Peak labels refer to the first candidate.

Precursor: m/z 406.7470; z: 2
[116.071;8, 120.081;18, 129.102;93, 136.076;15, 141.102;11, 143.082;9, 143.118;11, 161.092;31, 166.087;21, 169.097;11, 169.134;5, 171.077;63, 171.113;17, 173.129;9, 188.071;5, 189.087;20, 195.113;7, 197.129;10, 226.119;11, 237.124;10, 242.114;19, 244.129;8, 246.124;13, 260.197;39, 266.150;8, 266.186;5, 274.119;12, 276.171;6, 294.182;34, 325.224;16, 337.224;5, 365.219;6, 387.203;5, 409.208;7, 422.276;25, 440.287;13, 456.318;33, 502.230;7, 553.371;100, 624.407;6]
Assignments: 553.37 -> y5, 171.08 -> b2-18, 260.20 -> y2, 294.18 -> internal PPV, 456.32 -> y4, 161.09 -> a2, 422.28 -> internal PPVK, 189.09 -> b2, 242.11 -> b3-18, 325.22 -> internal PVK, 141.10 -> internal AP-28, 169.10 -> internal AP, 197.13 -> internal PV, 266.15 -> internal APP, 195.11 -> internal PP, 365.22 -> internal APPV, 624.41 -> y6, 169.13 -> internal PV-28
Peptide: TSAPPVKL - 99%
Calculated monoisotopic mass: 811.4804 Da
Precursor mass error: -1.1 ppm
Share of listed intensity explained: 59%
Bonds covered: 4 of 7
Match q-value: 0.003
Protein: U3 small nucleolar RNA-associated protein 15 homolog (CELE_Y23H5B.5, Q9N477)
Protein's organism: Caenorhabditis elegans
Precursor neutral mass: 811.479 Da
Cleavage: one end was not made by the enzyme

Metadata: Taxonomy: Caenorhabditis elegans. Cleaved with chymotrypsin.